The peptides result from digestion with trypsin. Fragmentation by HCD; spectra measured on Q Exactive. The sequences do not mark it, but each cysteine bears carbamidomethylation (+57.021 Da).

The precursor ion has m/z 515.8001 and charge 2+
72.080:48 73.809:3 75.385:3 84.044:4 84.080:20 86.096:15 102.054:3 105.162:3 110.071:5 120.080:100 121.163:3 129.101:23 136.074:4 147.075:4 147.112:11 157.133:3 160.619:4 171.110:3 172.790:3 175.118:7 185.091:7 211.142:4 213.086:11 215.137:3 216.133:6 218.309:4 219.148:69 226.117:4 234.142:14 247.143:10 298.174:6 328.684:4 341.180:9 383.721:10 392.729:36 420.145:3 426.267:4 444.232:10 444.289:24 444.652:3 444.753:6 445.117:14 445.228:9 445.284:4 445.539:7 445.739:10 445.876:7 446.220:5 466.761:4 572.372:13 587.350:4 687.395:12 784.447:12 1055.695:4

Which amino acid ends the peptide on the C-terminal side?
The residue is lysine (K).

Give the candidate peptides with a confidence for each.
VFPDKPISK
Match confidence: 99%

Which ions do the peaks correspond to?
72.080 immonium V
84.080 immonium K-NH3
86.096 immonium L/I
120.080 immonium F
129.101 y1-H2O
147.112 y1
185.091 internal PD-CO
211.142 internal PI
213.086 internal PD
216.133 y2-H2O
219.148 a2
234.142 y2
247.143 b2
298.174 internal PIS
341.180 internal PDK
383.721 y7-H2O++
392.729 y7++
426.267 y4-H2O
572.372 y5
687.395 y6
784.447 y7

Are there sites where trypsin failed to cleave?
No.

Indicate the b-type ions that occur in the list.
b2.

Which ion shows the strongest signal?
m/z 120.080 is immonium F: the immonium ion of phenylalanine.

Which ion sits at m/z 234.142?
Assignment for m/z 234.142: y2, i.e. the last 2 residues (SK), charge 1+.